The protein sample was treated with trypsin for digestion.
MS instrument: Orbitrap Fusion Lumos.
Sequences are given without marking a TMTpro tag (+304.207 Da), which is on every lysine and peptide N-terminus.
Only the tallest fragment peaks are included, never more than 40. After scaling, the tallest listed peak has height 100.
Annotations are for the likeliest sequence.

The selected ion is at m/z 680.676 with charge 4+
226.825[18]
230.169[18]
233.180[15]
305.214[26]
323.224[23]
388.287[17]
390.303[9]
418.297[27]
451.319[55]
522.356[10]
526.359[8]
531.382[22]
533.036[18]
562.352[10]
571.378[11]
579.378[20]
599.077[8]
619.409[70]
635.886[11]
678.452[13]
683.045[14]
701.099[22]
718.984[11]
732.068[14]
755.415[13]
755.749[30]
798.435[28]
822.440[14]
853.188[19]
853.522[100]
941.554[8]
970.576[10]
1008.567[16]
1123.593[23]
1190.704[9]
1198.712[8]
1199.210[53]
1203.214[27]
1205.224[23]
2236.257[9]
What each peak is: 451.319 = y1 +K; 522.356 = y2 +A; 619.409 = y3 +P; 526.359 = y4^2+ +K; 533.036 = y6^3+ +IK; 571.378 = y7^3+ +D; 418.297 = b1 +L; 531.382 = b2 +L; 678.452 = b3 +F; 1008.567 = b6 +SQD; 1123.593 = b7 +D; 701.099 = b10^3+ +IKK; 390.303 = a1; 305.214 = tag ion
Proposed sequence: LLFSQDDIKKPAK (almost certain, 99%)
Modified residues: only the fixed ones | Calculated mass: 2718.6790 Da | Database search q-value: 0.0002 | Residues whose order the peaks leave open: S4-D6, I8-K9